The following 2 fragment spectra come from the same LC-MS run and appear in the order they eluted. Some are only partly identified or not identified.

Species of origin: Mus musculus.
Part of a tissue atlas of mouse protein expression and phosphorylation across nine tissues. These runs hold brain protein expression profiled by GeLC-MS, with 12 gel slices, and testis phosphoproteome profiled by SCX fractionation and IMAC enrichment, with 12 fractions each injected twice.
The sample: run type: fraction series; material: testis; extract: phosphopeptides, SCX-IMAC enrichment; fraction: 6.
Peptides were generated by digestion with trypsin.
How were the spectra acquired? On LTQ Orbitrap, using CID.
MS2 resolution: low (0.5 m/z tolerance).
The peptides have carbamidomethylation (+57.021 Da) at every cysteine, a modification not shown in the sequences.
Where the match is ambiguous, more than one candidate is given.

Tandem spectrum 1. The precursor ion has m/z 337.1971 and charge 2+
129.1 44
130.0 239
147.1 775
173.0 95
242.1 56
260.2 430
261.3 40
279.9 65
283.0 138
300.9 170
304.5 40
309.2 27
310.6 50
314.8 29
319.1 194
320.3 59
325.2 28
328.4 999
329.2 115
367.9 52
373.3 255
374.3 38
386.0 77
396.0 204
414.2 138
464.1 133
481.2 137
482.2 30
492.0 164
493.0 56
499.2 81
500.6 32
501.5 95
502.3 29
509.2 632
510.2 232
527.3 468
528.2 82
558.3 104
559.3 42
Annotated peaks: none
Putative peptide: unassigned
Observed mass: 672.380 Da

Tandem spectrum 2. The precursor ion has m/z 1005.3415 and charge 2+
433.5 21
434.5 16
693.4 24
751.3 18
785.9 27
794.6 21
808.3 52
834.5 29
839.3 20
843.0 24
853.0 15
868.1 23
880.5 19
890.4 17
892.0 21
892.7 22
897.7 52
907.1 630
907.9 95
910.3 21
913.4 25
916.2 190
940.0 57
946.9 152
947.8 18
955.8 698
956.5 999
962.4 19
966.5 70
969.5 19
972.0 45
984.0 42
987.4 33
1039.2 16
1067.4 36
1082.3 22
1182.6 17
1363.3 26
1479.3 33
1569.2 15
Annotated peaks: none
Putative peptide: no peptide assigned
Observed mass: 2008.668 Da